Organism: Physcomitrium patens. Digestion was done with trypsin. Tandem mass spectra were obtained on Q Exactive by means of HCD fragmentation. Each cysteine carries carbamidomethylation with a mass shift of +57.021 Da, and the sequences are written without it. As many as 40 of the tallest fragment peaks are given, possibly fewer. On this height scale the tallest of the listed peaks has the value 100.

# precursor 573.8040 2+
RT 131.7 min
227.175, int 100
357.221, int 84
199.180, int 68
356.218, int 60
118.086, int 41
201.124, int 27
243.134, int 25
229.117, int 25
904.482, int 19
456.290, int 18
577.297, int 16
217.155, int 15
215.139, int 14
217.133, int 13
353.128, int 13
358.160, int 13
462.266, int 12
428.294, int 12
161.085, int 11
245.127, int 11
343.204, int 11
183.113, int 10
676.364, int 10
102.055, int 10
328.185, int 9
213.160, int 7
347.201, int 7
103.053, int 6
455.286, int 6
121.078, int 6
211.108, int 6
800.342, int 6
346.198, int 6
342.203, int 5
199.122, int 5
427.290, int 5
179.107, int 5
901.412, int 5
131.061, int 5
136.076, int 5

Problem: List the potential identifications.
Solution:
- LEDLVDSLSR	confident

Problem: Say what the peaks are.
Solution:
102.055: E immonium
215.139: a2
243.134: b2
245.127: y2-NH3
328.185: DLV internal
357.221: y3-H2O
358.160: b3
462.266: y4
577.297: y5
676.364: y6
904.482: y8

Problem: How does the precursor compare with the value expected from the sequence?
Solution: The m/z should be 573.8037 in theory, so the error is +0.5 ppm.

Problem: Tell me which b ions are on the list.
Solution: b2 and b3.

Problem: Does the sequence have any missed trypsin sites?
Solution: None were missed.

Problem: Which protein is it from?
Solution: LOV/LOV protein 1 (LLP1, E3WH14), residues 41 to 50.